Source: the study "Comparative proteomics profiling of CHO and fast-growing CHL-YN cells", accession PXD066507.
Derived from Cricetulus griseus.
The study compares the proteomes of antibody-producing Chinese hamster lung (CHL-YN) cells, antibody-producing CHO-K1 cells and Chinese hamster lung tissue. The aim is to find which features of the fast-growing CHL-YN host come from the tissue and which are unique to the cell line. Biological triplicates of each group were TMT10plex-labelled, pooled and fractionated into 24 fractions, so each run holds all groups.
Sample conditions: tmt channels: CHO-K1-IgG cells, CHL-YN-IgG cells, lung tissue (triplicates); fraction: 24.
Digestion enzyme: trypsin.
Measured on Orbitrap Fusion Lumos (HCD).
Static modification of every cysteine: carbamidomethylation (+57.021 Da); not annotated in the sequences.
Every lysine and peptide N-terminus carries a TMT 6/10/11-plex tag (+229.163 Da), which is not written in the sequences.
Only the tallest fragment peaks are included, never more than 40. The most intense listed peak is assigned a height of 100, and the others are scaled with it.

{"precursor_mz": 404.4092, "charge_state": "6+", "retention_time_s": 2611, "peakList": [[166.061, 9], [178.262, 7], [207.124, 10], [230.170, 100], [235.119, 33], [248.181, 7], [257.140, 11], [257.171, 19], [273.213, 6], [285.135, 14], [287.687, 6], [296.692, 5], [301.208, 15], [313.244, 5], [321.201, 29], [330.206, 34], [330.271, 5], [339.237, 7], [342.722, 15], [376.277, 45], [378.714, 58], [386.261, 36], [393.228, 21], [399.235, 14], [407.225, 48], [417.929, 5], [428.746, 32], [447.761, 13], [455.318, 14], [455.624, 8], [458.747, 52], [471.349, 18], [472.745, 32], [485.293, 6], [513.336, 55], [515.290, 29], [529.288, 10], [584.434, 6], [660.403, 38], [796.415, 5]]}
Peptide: APSRN[Deamidated]GMILKPHFHK
Confidence in the match: high
Could also be: none
PTMs: deamidation on N5 | Molecular formula: C102[13C]12H184N27[15N]3O25S | Calculated monoisotopic mass: 2420.4083 Da | Mass error: +1.3 ppm | Share of listed intensity explained: 69% | Measured neutral mass: 2420.412 Da | Order taken from the database: P2-S3
Peak annotations: 207.124 (internal PH-CO), 230.170 (cleaved tag), 235.119 (internal PH), 257.140 (internal HF-CO), 257.171 (y2 2+), 273.213 (a1), 285.135 (internal HF), 301.208 (b1), 321.201 (b4 2+), 376.277 (y1), 378.714 (b5 2+), 399.235 (y4 2+), 407.225 (b6 2+), 417.929 (y6 3+), 447.761 (y5 2+), 455.318 (internal KP), 455.624 (y7 3+), 471.349 (internal LK), 472.745 (b7 2+), 485.293 (b3), 513.336 (y2), 529.288 (b8 2+), 584.434 (internal ILK), 660.403 (y3), 796.415 (b6-NH3)